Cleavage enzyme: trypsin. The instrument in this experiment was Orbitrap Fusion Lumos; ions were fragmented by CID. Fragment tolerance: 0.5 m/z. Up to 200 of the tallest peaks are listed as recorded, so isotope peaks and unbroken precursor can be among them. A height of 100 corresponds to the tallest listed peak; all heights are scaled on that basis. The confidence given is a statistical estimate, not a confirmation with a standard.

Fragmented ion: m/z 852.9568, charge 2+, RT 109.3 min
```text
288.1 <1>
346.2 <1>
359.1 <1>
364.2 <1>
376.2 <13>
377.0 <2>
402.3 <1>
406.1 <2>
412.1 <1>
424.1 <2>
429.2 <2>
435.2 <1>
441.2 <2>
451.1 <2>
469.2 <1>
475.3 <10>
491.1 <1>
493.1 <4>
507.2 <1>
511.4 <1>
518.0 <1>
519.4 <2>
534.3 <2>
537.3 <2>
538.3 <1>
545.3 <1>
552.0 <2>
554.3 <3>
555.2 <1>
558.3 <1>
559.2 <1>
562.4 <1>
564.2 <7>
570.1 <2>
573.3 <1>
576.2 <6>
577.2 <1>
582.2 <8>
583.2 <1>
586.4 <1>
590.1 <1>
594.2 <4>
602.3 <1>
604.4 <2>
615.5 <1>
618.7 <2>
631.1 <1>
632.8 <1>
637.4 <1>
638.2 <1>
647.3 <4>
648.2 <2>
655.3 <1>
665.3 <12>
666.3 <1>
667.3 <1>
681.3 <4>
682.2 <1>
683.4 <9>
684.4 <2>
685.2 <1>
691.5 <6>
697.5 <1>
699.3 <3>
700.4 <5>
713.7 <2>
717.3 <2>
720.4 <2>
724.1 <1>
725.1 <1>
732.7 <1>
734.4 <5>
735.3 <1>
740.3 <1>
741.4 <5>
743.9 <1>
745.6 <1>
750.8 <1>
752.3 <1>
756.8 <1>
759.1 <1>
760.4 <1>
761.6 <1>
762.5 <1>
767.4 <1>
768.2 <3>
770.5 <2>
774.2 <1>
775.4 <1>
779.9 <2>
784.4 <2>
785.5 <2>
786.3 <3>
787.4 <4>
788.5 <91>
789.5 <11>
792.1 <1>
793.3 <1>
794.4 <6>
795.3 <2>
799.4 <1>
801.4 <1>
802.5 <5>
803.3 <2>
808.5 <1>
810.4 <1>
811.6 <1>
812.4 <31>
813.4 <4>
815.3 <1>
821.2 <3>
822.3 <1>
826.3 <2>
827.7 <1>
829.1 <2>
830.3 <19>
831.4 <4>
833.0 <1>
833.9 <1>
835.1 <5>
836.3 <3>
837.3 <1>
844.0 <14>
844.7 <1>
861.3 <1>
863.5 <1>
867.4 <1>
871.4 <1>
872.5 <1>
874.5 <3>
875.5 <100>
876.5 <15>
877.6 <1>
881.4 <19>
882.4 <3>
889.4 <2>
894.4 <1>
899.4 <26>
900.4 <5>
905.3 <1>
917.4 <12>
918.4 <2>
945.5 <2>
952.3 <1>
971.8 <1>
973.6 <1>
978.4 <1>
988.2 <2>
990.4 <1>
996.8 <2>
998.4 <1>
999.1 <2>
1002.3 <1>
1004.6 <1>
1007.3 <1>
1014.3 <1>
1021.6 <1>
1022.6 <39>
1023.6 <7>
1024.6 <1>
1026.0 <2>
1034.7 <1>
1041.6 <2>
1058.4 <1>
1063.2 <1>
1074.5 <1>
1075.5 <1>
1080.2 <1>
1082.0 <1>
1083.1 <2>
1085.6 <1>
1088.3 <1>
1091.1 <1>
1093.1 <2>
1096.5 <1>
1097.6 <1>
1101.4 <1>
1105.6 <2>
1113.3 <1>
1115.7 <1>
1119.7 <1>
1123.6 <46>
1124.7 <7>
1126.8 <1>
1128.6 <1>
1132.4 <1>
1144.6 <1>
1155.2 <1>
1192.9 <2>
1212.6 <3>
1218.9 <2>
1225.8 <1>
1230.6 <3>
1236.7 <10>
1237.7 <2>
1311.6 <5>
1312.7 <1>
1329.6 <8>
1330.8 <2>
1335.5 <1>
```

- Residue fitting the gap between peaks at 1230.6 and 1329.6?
  Measured gap 99.0 versus residue mass 99.1: a match to valine (V).

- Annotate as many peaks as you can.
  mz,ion
376.2,y1 +K(tmt)
475.3,y2 +V
691.5,y4 +SE
788.5,y5 +P
875.5,y6 +S
1022.6,y7 +F
1123.6,y8 +T
1236.7,y9 +L
700.4,y10++ +Y
582.2,b5
683.4,b6 +T
830.3,b7 +F
917.4,b8 +S
1230.6,b11 +PSE
1329.6,b12 +V
1105.6,y8-H2O
564.2,b5-H2O
665.3,b6-H2O
812.4,b7-H2O
899.4,b8-H2O
1212.6,b11-H2O
1311.6,b12-H2O
441.2,a4
554.3,a5
844.0,parent-H2O++
583.2,b5 isotope
666.3,b6-H2O isotope
684.4,b6 isotope
789.5,y5 isotope
813.4,b7-H2O isotope
831.4,b7 isotope
876.5,y6 isotope
900.4,b8-H2O isotope
918.4,b8 isotope
1023.6,y7 isotope
1124.7,y8 isotope
1237.7,y9 isotope
1312.7,b12-H2O isotope
1330.8,b12 isotope

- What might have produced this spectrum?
  FASYLTFSPSEVK(tmt) (confidence 99%)

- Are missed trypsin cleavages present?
  None present.

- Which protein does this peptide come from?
  Delta-1-pyrroline-5-carboxylate synthase (ALDH18A1, P54886), residues 650 to 662.